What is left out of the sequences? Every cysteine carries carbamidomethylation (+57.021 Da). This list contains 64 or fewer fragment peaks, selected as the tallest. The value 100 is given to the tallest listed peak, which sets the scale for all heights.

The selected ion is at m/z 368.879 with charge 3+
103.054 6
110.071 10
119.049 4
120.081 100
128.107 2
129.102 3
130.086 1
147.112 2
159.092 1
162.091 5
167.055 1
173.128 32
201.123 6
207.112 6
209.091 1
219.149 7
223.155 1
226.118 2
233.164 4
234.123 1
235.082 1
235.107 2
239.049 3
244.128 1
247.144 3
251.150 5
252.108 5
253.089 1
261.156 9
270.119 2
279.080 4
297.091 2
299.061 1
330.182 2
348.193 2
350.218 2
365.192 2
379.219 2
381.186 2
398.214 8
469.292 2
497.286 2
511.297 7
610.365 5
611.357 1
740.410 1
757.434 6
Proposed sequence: AIYFVHLNK - 95%
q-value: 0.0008
Protein match: AAA family ATPase (DASC09_038260, A0AAV5QPH5)
Protein positions: 469-477
Precursor neutral mass: 1103.615 Da
Order taken from the database: A1-Y3, H6-L7
Assignments:
- 110.07: imm H
- 120.08: imm F
- 129.10: y1-H2O
- 130.09: y1-NH3
- 147.11: y1
- 219.15: internal FV-CO
- 223.16: internal HL-CO
- 244.13: y2-NH3
- 247.14: internal FV
- 251.15: internal HL
- 261.16: y2
- 330.18: b3-H2O
- 348.19: b3
- 350.22: internal VHL
- 365.19: internal HLN
- 379.22: y6++
- 497.29: internal FVHL
- 511.30: y4
- 610.37: y5
- 740.41: y6-NH3
- 757.43: y6

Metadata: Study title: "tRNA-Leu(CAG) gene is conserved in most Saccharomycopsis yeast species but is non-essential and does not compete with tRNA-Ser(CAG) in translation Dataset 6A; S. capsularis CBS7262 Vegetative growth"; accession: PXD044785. The origin of the sample is Saccharomycopsis capsularis. Digestion enzyme: trypsin. Acquisition: HCD on Q Exactive.